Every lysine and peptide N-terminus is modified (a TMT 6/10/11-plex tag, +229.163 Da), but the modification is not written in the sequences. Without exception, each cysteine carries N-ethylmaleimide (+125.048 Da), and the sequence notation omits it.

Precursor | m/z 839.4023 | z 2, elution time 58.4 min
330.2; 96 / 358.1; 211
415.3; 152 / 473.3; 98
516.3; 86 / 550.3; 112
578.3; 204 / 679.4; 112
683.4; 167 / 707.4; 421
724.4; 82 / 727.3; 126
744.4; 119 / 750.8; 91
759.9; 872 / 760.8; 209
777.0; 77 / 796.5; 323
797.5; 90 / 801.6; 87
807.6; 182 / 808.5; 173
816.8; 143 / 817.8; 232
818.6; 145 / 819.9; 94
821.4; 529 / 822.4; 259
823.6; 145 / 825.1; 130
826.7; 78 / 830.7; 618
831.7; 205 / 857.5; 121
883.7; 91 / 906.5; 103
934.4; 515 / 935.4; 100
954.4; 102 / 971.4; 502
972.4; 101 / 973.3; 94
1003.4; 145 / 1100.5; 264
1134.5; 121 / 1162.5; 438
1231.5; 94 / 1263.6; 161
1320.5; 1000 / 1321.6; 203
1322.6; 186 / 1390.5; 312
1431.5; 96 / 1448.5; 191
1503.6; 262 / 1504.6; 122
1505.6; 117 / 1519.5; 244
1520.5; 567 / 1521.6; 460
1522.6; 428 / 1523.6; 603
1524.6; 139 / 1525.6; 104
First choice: QGYENLCCLR (prob. 99%)
Modifications: only the fixed ones
Chemical formula: C69[13C]4H113N18[15N]O22S2
Explained intensity: 50%
Bonds covered: 9 of 9
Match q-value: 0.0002
Observed mass: 1676.790 Da
Matched peaks:
y9	1320.5
prec-H2O++	830.7
b5	821.4
b6	934.4
y6	971.4
b7	1162.5
b4	707.4
b8	1390.5
y7	1100.5
b9	1503.6
b5 M+1	822.4
b1	358.1
b3	578.3
y9 M+1	1321.6
y8	1263.6
b2	415.3
y4-NH3	727.3
b9 M+1	1504.6
a7	1134.5
y5	857.5
y4	744.4
a4	679.4
a3	550.3
a6	906.5
y6 M+1	972.4
b6 M+1	935.4
a1	330.2
y3	516.3

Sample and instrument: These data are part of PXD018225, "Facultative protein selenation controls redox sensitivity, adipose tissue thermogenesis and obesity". The sample analysed here came from Mus musculus. Proteolytic enzyme: trypsin. Run on LTQ Orbitrap Velos, fragmented with CID. Low-resolution MS/MS; allow 0.5 m/z on fragment masses.